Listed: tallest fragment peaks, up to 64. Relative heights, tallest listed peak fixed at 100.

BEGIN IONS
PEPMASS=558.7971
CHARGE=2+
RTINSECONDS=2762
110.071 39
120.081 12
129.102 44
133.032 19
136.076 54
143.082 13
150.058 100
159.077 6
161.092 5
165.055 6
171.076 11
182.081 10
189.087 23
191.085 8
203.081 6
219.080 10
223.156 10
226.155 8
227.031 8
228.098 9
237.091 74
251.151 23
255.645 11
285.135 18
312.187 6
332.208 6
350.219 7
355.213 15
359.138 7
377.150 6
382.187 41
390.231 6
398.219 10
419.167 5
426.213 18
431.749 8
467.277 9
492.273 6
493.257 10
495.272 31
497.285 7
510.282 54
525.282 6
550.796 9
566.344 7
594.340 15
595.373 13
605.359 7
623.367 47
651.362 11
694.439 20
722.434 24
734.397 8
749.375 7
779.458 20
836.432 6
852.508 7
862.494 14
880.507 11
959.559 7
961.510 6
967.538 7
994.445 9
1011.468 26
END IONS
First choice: KPFHLVGTSM
Probability correct: 0.99
Formula: C51H81N13O13S; Calculated monoisotopic mass: 1115.5798 Da; Mass error: -0.1 ppm; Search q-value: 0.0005; Species: Homo sapiens; Precursor neutral mass: 1115.580 Da; Order taken from the database: K1-P2, F3-H4
Fragment assignments: [(110.07, "imm(H)"), (120.08, "imm(F)"), (150.06, "y1"), (159.08, "GT internal"), (161.09, "TS-CO internal"), (171.08, "TS-H2O internal"), (189.09, "TS internal"), (219.08, "y2-H2O"), (223.16, "HL-CO internal"), (226.16, "b2"), (237.09, "y2"), (251.15, "HL internal"), (285.14, "FH internal"), (312.19, "b5 2+"), (350.22, "HLV internal"), (355.21, "b3-H2O"), (377.15, "y4-H2O"), (382.19, "PFH internal"), (390.23, "b7 2+"), (398.22, "FHL internal"), (431.75, "b8-H2O 2+"), (492.27, "b4-H2O"), (493.26, "b4-NH3"), (495.27, "PFHL internal"), (497.29, "FHLV internal"), (510.28, "b4"), (594.34, "PFHLV internal"), (595.37, "a5"), (605.36, "b5-H2O"), (623.37, "b5"), (651.36, "PFHLVG internal"), (694.44, "a6"), (722.43, "b6"), (779.46, "b7"), (852.51, "a8"), (862.49, "b8-H2O"), (880.51, "b8"), (967.54, "b9")]

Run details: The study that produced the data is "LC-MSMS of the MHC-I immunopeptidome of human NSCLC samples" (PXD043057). Sample organism: Homo sapiens. Experimental condition: material: lung tumor tissue; clinical group: non-small cell lung carcinoma; extract: MHC class I immunoprecipitation (W6/32), eluted peptides. Undigested sample; no protease applied. Source instrument: orbitrap.